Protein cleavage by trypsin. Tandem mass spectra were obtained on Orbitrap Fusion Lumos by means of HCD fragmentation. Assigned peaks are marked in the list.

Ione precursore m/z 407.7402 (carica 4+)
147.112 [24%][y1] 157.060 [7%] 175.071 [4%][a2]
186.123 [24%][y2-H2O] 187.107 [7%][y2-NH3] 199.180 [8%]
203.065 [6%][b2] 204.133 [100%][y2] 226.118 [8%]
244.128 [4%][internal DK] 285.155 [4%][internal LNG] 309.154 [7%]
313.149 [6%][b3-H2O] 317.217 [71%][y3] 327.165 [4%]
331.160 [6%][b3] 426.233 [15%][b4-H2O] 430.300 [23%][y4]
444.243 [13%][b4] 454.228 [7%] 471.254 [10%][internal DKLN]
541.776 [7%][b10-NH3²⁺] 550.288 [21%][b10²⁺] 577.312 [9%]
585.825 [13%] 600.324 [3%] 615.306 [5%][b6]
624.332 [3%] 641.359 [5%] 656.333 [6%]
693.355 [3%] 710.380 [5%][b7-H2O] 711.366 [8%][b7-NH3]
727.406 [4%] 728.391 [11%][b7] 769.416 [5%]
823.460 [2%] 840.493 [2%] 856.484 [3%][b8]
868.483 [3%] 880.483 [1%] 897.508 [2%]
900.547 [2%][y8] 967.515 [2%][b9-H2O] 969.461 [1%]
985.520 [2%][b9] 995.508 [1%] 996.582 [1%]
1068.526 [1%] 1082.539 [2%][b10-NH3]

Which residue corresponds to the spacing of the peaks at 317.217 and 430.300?
They sit 113.083 apart, and that matches leucine or isoleucine (L/I) (residue mass 113.084).

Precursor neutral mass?
Mass (neutral) 1626.932 Da, computed as (m/z − 1.00728) × 4.

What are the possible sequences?
SDKLNGLKENVIIGK - 99%

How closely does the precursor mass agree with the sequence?
The m/z should be 407.7399 in theory, so the error is +0.8 ppm.

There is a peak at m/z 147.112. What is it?
m/z 147.112 is due to y1, that is, the last residue (K), charge 1+.